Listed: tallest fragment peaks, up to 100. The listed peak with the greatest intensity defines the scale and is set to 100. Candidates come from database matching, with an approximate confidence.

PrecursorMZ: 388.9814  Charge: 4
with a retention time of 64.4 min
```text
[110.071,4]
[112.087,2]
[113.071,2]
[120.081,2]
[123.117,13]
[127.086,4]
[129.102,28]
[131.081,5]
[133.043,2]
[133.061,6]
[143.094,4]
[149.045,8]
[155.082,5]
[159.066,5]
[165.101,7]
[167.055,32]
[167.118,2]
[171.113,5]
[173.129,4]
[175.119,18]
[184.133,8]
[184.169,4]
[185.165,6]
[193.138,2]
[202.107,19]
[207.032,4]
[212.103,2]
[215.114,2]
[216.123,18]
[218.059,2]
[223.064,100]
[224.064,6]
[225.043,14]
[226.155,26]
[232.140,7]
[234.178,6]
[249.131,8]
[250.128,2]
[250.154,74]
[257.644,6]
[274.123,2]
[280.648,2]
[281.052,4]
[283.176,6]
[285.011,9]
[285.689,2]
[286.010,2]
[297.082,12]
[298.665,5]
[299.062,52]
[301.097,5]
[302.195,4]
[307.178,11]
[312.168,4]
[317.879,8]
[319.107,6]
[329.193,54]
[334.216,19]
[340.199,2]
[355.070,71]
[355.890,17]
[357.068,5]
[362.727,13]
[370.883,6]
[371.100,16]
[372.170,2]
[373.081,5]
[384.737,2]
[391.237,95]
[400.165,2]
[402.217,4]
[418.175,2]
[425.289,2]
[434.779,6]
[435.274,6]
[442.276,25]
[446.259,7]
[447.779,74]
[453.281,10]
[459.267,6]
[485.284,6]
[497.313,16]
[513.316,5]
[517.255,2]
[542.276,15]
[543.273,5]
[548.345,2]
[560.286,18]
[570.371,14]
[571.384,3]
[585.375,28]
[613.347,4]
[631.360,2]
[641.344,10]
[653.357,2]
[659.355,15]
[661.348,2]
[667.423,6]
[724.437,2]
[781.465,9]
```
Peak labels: Imm-R-NH3 = 112.087, Imm-C(cam) = 133.043, y3^2 = 165.101, y1 = 175.119, GGP internal = 212.103, y2-NH3 = 215.114, y2 = 232.140, b5^2 = 280.648, GPK internal = 283.176, y5^2 = 285.689, C[Carbamidomethyl]GT-H2O internal = 301.097, y3-NH3 = 312.168, C[Carbamidomethyl]GT internal = 319.107, y3 = 329.193, y6^2 = 334.216, GGPK internal = 340.199, y7^2 = 362.727, y8^2 = 391.237, b3 = 402.217, C[Carbamidomethyl]GTV internal = 418.175, y4 = 442.276, y9^2 = 447.779, y10^2 = 497.313, b5-H2O = 542.276, b5 = 560.286, y5 = 570.371, a6 = 631.360, b6-H2O = 641.344, b6 = 659.355, y6 = 667.423, y8 = 781.465
Best hit: KLC[Carbamidomethyl]GTVLGGPKLPGR (0.99)
Modifications: carbamidomethylation on C3
Formula: C68H121N21O18S
Error: +2.9 ppm
Explained intensity: 37%
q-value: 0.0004
Organism: Mus musculus
Measured neutral mass: 1551.896 Da

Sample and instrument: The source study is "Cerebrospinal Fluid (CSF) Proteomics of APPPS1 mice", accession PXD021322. The sample under study is from Mus musculus. The study explores proteome changes in the cerebrospinal fluid of APPPS1 transgenic mice, a model of β-amyloidosis, across age and disease. The aim is to relate cerebrospinal fluid protein changes to disease-state microglia signatures. Sample details: material: cerebrospinal fluid; time: adult. Digestion: trypsin. Measured on Q Exactive (HCD).